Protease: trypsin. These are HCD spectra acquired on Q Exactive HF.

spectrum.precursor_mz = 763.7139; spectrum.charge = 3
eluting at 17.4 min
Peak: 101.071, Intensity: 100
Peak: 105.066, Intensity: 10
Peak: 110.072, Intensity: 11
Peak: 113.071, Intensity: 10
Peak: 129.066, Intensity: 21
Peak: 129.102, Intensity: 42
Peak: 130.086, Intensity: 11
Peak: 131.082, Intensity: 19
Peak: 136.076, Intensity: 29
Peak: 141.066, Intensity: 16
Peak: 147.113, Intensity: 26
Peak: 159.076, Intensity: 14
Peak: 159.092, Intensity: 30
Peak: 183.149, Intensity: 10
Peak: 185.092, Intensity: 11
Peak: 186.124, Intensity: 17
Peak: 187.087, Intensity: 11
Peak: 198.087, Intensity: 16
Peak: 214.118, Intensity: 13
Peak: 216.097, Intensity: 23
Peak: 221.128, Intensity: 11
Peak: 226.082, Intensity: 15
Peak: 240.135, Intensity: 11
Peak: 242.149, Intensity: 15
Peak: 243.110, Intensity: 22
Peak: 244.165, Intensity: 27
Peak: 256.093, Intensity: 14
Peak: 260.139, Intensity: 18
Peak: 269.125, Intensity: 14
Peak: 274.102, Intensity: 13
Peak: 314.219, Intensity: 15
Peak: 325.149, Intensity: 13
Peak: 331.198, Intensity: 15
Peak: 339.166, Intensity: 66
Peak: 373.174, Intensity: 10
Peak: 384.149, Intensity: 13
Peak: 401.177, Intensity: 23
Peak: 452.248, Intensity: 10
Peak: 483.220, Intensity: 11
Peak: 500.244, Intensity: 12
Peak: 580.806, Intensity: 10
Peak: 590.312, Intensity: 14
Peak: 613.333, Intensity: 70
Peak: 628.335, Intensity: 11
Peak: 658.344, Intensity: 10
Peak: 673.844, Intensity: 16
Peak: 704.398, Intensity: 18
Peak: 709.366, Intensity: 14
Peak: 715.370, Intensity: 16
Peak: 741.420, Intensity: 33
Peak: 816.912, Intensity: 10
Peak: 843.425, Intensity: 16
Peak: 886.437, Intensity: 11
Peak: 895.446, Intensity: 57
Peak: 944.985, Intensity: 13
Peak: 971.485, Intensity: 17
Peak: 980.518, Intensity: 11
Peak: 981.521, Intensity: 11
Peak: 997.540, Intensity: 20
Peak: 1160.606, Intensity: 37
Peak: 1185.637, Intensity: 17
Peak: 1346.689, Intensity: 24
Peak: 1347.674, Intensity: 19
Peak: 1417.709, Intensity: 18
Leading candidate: ASQNVGTN(deam)VAWYQQKPGQSPK (prob. 95%)
Mods: deamidation on N8
Precursor mass error: +0.6 ppm
Explained intensity: 70%
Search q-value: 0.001
Order not shown by the fragments: A1-S2, Q3-N4, G6-V9, P16-Q18
Ion assignments:
Peak: 101.071, Intensity: 100 immonium Q
Peak: 105.066, Intensity: 10 ?
Peak: 110.072, Intensity: 11 ?
Peak: 113.071, Intensity: 10 ?
Peak: 129.066, Intensity: 21 ?
Peak: 129.102, Intensity: 42 y1-18
Peak: 130.086, Intensity: 11 y1-17
Peak: 131.082, Intensity: 19 a2
Peak: 136.076, Intensity: 29 immonium Y
Peak: 141.066, Intensity: 16 b2-18
Peak: 147.113, Intensity: 26 y1
Peak: 159.076, Intensity: 14 b2
Peak: 159.092, Intensity: 30 immonium W
Peak: 183.149, Intensity: 10 ?
Peak: 185.092, Intensity: 11 internal-SP
Peak: 186.124, Intensity: 17 internal-NV-28
Peak: 187.087, Intensity: 11 ?
Peak: 198.087, Intensity: 16 internal-SQ-18
Peak: 214.118, Intensity: 13 internal-NV
Peak: 216.097, Intensity: 23 internal-SQ
Peak: 221.128, Intensity: 11 y4-18(2+)
Peak: 226.082, Intensity: 15 ?
Peak: 240.135, Intensity: 11 ?
Peak: 242.149, Intensity: 15 ?
Peak: 243.110, Intensity: 22 internal-QN
Peak: 244.165, Intensity: 27 y2
Peak: 256.093, Intensity: 14 internal-GTN(deam)-18
Peak: 260.139, Intensity: 18 ?
Peak: 269.125, Intensity: 14 b3-18
Peak: 274.102, Intensity: 13 internal-GTN(deam)
Peak: 314.219, Intensity: 15 ?
Peak: 325.149, Intensity: 13 ?
Peak: 331.198, Intensity: 15 y3
Peak: 339.166, Intensity: 66 ?
Peak: 373.174, Intensity: 10 internal-VGTN(deam)
Peak: 384.149, Intensity: 13 b4-17
Peak: 401.177, Intensity: 23 b4
Peak: 452.248, Intensity: 10 ?
Peak: 483.220, Intensity: 11 b5-17
Peak: 500.244, Intensity: 12 b5
Peak: 580.806, Intensity: 10 y10(2+)
Peak: 590.312, Intensity: 14 ?
Peak: 613.333, Intensity: 70 y6
Peak: 628.335, Intensity: 11 ?
Peak: 658.344, Intensity: 10 ?
Peak: 673.844, Intensity: 16 y11(2+)
Peak: 704.398, Intensity: 18 ?
Peak: 709.366, Intensity: 14 y12(2+)
Peak: 715.370, Intensity: 16 ?
Peak: 741.420, Intensity: 33 y7
Peak: 816.912, Intensity: 10 ?
Peak: 843.425, Intensity: 16 ?
Peak: 886.437, Intensity: 11 y16-18(2+)
Peak: 895.446, Intensity: 57 y16(2+)
Peak: 944.985, Intensity: 13 y17(2+)
Peak: 971.485, Intensity: 17 ?
Peak: 980.518, Intensity: 11 y9-17
Peak: 981.521, Intensity: 11 y9-17 iso1
Peak: 997.540, Intensity: 20 y9
Peak: 1160.606, Intensity: 37 y10
Peak: 1185.637, Intensity: 17 ?
Peak: 1346.689, Intensity: 24 y11
Peak: 1347.674, Intensity: 19 ?
Peak: 1417.709, Intensity: 18 y12